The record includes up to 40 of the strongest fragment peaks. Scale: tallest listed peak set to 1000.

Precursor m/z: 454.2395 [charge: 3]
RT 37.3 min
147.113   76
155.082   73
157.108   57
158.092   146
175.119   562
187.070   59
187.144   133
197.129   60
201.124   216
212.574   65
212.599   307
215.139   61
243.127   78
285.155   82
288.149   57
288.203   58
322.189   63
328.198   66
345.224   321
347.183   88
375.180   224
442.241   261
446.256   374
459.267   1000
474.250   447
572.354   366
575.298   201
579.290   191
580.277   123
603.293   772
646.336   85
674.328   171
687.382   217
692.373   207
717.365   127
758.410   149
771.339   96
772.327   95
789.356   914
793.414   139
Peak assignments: 459.267 = y4, 789.356 = b7, 603.293 = b5, 175.119 = y1, 474.250 = b4, 446.256 = a4, 572.354 = y5, 345.224 = y3, 442.241 = y4-NH3, 375.180 = b3, 687.382 = y6, 575.298 = a5, 674.328 = b6, 758.410 = y7, 158.092 = y1-NH3, 771.339 = b7-H2O, 772.327 = b7-NH3, 347.183 = a3, 646.336 = a6, 285.155 = int. ING, 328.198 = y3-NH3, 187.070 = int. AD, 288.203 = y2, 157.108 = y1-H2O, 288.149 = b2
Likeliest peptide: RMSVEADINGLR (prob. 0.99)
Modifications: none | Calculated monoisotopic mass: 1359.6929 Da | Error: +2.8 ppm | Matched intensity: 78% | Bonds covered: 10 of 11 | Neutral mass: 1359.697 Da | Specificity: one end was not made by the enzyme

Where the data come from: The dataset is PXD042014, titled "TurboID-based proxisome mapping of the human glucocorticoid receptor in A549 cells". The analysed material came from Homo sapiens. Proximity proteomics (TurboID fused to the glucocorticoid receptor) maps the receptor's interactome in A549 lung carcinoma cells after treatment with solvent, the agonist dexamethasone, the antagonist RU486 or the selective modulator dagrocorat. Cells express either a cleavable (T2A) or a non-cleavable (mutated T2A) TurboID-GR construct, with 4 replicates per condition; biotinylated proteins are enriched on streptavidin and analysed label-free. Sample details: strain: A549; material: cells; extract: streptavidin pull-down of biotinylated proteins. Protease used: trypsin. How were the spectra acquired? On Q Exactive HF, using HCD.